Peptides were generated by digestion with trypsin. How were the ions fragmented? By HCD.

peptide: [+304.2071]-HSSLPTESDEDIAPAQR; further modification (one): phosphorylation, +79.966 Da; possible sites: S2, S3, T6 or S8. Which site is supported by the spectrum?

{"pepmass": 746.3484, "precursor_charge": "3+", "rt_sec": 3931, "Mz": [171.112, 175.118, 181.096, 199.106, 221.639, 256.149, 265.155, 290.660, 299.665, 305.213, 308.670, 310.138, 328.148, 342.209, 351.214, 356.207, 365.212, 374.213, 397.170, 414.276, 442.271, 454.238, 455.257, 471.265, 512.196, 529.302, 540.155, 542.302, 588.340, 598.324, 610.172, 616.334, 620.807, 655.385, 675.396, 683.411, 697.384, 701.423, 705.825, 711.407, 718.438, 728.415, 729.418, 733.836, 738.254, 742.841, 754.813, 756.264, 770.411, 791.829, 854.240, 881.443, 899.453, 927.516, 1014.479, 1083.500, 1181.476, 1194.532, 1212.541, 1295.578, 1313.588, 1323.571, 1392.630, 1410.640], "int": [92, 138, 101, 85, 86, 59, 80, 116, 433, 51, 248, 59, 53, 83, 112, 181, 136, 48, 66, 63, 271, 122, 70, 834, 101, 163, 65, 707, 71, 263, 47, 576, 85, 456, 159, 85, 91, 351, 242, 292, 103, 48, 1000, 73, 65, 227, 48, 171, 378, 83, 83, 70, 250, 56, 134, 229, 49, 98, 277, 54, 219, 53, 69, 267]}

On the basis of b6 at 927.516 and y10 at 1181.476, the site that fits is S8, not T6. b3++ at 308.670, b3 at 616.334 and b4 at 729.418 can be matched with the modification on S8, but not with it on S3. The evidence from b3++ at 308.670, b3 at 616.334 and b4 at 729.418 fits S8 and not S2. With the modification at S8, the peptide reads [+304.2071]-HSSLPTES[+79.9663]DEDIAPAQR.

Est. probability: 99%
Fragment matches:
b4	729.418
y4	471.265
y5	542.302
b3	616.334
y6	655.385
b3-H2O++	299.665
y7	770.411
a4	701.423
b4-H2O	711.407
y11-H3PO4	1212.541
b1	442.271
y13-H3PO4	1410.640
b3-H2O	598.324
y8	899.453
b3++	308.670
y13-H3PO4++	705.825
y10-H3PO4	1083.500
b11-H3PO4++	742.841
y12-H3PO4	1313.588
b4-H2O++	356.207
b2	529.302
y1	175.118
b4++	365.212
y9	1014.479
y4-NH3	454.238
PT-H2O internal	181.096
PT-CO internal	171.112
b1++	221.639
b9-H3PO4++	620.807
PT internal	199.106
b11++	791.829
b2++	265.155
a3	588.340
b6-H2O++	455.257
y8-H2O	881.443
a1	414.276
b2-H2O++	256.149
PTE-H2O internal	310.138
b6	927.516
PTE internal	328.148
intact tag	305.213
y10	1181.476
y13++	754.813
y3	374.213
PTES[+79.9663]D internal	610.172